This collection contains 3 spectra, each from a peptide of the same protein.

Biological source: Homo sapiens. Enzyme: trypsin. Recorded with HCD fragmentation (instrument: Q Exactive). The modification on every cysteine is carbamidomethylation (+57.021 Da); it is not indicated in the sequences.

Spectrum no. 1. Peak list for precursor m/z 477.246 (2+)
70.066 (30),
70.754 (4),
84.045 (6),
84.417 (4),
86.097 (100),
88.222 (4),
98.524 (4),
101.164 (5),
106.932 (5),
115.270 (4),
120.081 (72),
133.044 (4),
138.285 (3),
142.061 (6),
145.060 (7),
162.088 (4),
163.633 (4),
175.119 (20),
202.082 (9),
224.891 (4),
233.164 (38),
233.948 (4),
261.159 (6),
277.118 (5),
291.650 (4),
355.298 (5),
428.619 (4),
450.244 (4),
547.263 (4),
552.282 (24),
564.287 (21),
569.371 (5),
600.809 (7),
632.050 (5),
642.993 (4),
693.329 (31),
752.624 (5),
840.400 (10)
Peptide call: LFENQFR (prob. 0.98)
Fragment annotation: y1 175.12, y3 450.24, y4 564.29, y5 693.33, y6 840.40, b2 261.16, y4-NH3 547.26, a2 233.16, int(FE) 277.12, immonium E-H2O 84.05, immonium L/I 86.10, immonium F 120.08

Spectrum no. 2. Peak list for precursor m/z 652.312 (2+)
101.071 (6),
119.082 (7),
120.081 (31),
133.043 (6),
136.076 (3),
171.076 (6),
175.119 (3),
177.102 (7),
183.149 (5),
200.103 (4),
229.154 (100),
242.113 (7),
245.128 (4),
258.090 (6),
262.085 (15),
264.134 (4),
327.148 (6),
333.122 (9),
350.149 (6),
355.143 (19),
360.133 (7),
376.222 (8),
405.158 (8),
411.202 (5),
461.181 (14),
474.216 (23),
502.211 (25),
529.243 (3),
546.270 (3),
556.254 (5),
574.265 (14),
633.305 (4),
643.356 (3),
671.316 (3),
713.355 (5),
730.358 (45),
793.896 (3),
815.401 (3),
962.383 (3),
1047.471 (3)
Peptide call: TCAQLPPCFPI (prob. 0.99)
Fragment annotation: y2 229.15, y3 376.22, y5 633.31, y6 730.36, b2 262.09, b3 333.12, b4 461.18, b5 574.27, b6 671.32, b5-H2O 556.25, a5 546.27, int(AQ) 200.10, int(FP) 245.13, int(PC) 258.09, int(PPC) 355.14, int(CAQ) 360.13, int(PCF) 405.16, int(PPCF) 502.21, immonium Q 101.07, immonium F 120.08, immonium C(cam) 133.04

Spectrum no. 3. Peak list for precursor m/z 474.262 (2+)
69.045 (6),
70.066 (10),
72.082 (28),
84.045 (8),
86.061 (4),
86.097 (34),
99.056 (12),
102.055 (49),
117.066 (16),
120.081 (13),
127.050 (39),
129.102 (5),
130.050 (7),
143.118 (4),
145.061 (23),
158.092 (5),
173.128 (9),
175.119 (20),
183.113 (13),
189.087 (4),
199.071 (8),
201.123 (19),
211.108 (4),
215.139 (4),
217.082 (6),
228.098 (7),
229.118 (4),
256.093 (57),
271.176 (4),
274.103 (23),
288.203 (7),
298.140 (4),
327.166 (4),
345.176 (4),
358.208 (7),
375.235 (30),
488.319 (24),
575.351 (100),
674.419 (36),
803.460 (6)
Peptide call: GSEVSLSLR (prob. 0.99)
Fragment annotation: y1 175.12, y2 288.20, y3 375.24, y4 488.32, y5 575.35, y6 674.42, y7 803.46, b2 145.06, b3 274.10, y1-NH3 158.09, y2-NH3 271.18, y3-NH3 358.21, b2-H2O 127.05, b3-H2O 256.09, a2 117.07, int(SL-CO) 173.13, int(SL-H2O) 183.11, int(SE-CO) 189.09, int(SE-H2O) 199.07, int(SL) 201.12, int(EV-H2O) 211.11, int(SE) 217.08, int(EV) 229.12, immonium V 72.08, immonium E-H2O 84.05, immonium L/I 86.10, immonium E 102.06

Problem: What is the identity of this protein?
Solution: Eosinophil peroxidase (EPX, P11678).

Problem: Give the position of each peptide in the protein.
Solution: TCAQLPPCFPI (256-266), GSEVSLSLR (316-324), LFENQFR (636-642).

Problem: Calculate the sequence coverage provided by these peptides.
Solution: covered=27; length=715 residues; coverage=4%